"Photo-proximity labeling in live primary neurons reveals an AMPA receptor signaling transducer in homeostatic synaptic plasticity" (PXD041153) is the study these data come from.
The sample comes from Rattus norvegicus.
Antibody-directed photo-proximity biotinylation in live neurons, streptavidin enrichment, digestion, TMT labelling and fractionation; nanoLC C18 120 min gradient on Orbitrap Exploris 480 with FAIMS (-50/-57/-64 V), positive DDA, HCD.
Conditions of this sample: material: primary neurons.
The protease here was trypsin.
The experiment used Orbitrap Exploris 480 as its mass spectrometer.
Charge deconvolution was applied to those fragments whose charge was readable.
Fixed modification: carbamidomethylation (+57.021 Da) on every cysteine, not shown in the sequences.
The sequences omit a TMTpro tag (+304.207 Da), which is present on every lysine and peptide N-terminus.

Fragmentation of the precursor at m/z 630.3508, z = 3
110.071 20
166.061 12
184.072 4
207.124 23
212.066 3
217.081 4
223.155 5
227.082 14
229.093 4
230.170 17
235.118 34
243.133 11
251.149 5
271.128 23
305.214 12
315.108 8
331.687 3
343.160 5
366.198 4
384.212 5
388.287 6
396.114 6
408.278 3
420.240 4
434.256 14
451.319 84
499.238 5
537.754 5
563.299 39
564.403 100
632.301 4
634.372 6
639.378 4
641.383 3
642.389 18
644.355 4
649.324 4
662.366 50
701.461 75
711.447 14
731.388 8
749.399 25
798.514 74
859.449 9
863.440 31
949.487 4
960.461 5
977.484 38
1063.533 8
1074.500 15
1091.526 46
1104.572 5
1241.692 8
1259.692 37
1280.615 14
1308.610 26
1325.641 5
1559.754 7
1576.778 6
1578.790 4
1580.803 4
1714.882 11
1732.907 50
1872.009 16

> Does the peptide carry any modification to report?
Nope.

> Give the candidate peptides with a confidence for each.
EEVSNNNPHLK
How sure: very high, 99%
Other possibilities: n/a

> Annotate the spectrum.
451.32 is y1 | 564.40 is y2 | 701.46 is y3 | 798.51 is y4 | 434.26 is b1 | 563.30 is b2 | 662.37 is b3 | 749.40 is b4 | 863.44 is b5 | 977.48 is b6 | 1091.53 is b7 | 1325.64 is b9 | 644.36 is b3-H2O | 731.39 is b4-H2O | 960.46 is b6-NH3 | 1074.50 is b7-NH3 | 1308.61 is b9-NH3 | 634.37 is a3 | 949.49 is a6 | 1063.53 is a7 | 207.12 is int PH-CO | 223.16 is int HL-CO | 229.09 is int NN | 235.12 is int PH | 251.15 is int HL | 110.07 is immonium H | 305.21 is tag ion

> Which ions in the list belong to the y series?
y1, y2, y3 and y4.